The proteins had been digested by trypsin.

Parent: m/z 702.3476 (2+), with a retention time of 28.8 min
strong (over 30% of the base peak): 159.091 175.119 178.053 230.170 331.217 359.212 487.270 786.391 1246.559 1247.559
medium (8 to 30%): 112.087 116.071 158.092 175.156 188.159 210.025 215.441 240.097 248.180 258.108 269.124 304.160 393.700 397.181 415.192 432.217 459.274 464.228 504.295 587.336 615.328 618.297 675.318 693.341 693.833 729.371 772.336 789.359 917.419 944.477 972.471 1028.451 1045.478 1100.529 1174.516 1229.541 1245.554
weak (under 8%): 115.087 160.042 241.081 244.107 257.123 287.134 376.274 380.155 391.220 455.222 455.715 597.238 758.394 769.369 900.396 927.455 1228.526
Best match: (tmt)-EQQNGWQER (confidence 99%)
Modifications: a TMT 6/10/11-plex tag on the N-terminus
Formula: C56[13C]4H91N18[15N]O20
Calculated monoisotopic mass: 1402.6792 Da
Error: +1.0 ppm
Intensity explained: 62%
Bond coverage: 8 of 8
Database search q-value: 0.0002
Precursor neutral mass: 1402.681 Da
Order taken from the database: none
What each peak is: 175.119 y1, 304.160 y2, 432.217 y3, 618.297 y4, 675.318 y5, 789.359 y6, 917.419 y7, 1045.478 y8, 359.212 b1, 487.270 b2, 615.328 b3, 729.371 b4, 786.391 b5, 972.471 b6, 1100.529 b7, 158.092 y1-NH3, 287.134 y2-NH3, 415.192 y3-NH3, 772.336 y6-NH3, 900.396 y7-NH3, 1028.451 y8-NH3, 769.369 b5-NH3, 331.217 a1, 459.274 a2, 587.336 a3, 758.394 a5, 944.477 a6, 693.341 precursor-H2O++, 693.833 precursor-NH3++, 240.097 internal QE-H2O, 244.107 internal GW, 257.123 internal QQ, 258.108 internal QE, 112.087 immonium R-NH3, 159.091 immonium W, 230.170 whole tag